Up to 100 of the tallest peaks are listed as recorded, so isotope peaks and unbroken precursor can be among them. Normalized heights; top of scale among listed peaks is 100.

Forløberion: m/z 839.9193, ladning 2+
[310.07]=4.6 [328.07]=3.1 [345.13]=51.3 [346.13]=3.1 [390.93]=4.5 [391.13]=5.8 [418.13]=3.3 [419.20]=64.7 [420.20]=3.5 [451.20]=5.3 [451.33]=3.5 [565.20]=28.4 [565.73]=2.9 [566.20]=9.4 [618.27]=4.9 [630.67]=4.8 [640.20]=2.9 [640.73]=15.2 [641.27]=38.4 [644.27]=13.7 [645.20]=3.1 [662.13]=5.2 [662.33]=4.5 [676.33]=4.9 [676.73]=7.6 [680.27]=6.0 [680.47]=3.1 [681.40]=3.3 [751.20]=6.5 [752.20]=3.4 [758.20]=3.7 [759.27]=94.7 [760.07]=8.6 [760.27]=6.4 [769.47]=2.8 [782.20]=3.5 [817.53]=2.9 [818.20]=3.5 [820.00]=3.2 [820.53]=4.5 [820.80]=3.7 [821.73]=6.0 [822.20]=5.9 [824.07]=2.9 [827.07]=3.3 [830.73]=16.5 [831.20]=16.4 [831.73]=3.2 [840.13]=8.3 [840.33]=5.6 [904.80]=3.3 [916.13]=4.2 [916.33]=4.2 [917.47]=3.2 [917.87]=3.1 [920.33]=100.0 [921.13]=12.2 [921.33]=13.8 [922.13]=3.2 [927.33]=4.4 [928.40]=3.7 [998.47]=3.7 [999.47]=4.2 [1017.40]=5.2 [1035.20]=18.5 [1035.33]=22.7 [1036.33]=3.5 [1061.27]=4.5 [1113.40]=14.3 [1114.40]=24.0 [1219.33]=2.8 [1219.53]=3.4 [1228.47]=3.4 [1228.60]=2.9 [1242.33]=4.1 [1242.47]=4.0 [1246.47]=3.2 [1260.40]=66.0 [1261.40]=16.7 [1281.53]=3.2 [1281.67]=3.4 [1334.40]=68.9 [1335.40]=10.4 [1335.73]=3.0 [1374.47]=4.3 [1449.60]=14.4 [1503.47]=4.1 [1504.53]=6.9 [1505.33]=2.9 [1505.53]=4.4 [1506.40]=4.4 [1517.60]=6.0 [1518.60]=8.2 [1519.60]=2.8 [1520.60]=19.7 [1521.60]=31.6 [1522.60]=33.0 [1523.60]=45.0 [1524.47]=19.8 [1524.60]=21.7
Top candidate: (+304.21)-NPQN(+0.98)SSQSADGLR
Est. probability: 90%
Competing matches: (+304.21)-NPQNSSQ(+0.98)SADGLR 5%
The site of the modification is ambiguous.
PTMs: a TMTpro tag on the N-terminus and deamidation on N4
Calculated mass: 1677.8243 Da
Precursor mass error: -0.1 ppm
Share of listed intensity explained: 49%
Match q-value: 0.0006
Protein's organism: Homo sapiens
Neutral mass: 1677.824 Da
Explained peaks (top candidate): 328.07 y3-NH3, 345.13 y3, 391.13 a1, 419.20 b1, 420.20 b1 iso1, 618.27 y6, 630.67 y12^2+, 644.27 b3, 645.20 b3 iso1, 759.27 b4, 760.07 b4 iso1, 830.73 parent-H2O^2+, 916.33 b6-NH3, 920.33 y9, 1017.40 y10-H2O, 1035.33 y10, 1036.33 y10 iso1, 1219.53 b9, 1242.47 y12-H2O, 1260.40 y12, 1261.40 y12 iso1, 1334.40 b10, 1335.40 b10 iso1, 1374.47 b11-NH3, 1504.53 b12, 1505.33 b12 iso1

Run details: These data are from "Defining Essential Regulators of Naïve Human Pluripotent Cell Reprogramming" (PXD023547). Material from Homo sapiens was analysed. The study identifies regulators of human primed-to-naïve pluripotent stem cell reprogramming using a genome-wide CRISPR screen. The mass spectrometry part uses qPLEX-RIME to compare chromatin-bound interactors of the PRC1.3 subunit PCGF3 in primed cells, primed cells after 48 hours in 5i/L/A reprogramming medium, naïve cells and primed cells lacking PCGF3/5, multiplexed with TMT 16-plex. Recorded for this sample: material: pluripotent stem cell chromatin; extract: anti-PCGF3+5 chromatin immunoprecipitation (RIME). Proteins were subjected to digestion with trypsin. Acquired on Orbitrap Fusion Lumos with CID. Fragment m/z values are accurate only to about 0.5.